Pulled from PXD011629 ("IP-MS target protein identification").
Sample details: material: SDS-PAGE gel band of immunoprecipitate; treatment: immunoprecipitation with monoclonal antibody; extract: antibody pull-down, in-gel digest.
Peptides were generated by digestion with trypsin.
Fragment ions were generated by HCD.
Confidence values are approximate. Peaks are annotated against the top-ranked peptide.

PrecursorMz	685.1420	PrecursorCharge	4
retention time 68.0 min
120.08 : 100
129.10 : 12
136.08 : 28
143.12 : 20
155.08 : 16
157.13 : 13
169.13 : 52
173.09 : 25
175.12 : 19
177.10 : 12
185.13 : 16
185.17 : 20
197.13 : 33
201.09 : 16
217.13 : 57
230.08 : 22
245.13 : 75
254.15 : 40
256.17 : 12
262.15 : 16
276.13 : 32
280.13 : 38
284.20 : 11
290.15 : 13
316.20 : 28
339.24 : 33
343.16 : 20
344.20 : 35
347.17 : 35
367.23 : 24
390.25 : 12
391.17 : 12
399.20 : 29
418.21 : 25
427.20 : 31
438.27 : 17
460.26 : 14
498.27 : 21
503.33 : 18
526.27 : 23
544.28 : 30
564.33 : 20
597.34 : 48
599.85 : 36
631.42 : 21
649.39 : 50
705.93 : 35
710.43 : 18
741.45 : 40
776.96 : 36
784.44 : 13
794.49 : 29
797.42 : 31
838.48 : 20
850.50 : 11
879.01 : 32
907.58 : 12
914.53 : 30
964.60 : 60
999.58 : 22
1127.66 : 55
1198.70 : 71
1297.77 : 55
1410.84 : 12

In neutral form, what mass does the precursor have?
Applying (m/z − 1.00728) × 4 yields 2736.539 Da.

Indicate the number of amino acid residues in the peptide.
It has 26 residues.

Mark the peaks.
175.12	y(1) +R
262.15	y(2) +S
390.25	y(3) +K
503.33	y(4) +L
631.42	y(5) +K
794.49	y(6) +Y
907.58	y(7) +L
964.60	y(8) +G
1127.66	y(9) +Y
564.33	y(9)^2
1198.70	y(10) +A
599.85	y(10)^2
1297.77	y(11) +V
649.39	y(11)^2
1410.84	y(12) +I
705.93	y(12)^2
741.45	y(13)^2 +A
776.96	y(14)^2 +A
850.50	y(15)^2 +F
879.01	y(16)^2 +G
914.53	y(17)^2 +A
999.58	y(19)^2 +GI
201.09	b(2) +EA
544.28	b(5) +PFV
797.42	b(8) +PVG
280.13	b(3)-H2O
427.20	b(4)-H2O
526.27	b(5)-H2O
173.09	a(2)
157.13	int(IA-CO)
169.13	int(VP-CO)
185.13	int(IA)
197.13	int(VP)
217.13	int(PF-CO)
245.13	int(PF)
254.15	int(PVG)
256.17	int(AAI)
276.13	int(AGF)
284.20	int(AIV)
290.15	int(FAA)
344.20	int(PFV)
347.17	int(AGFA)
367.23	int(PVGI)
438.27	int(PVGIA)
597.34	int(PFVPVG)
120.08	imm F
136.08	imm Y

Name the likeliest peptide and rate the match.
{"EAPFVPVGIAGFAAIVAYGLYKLKSR": "99%"}

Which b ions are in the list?
b2, b5 and b8.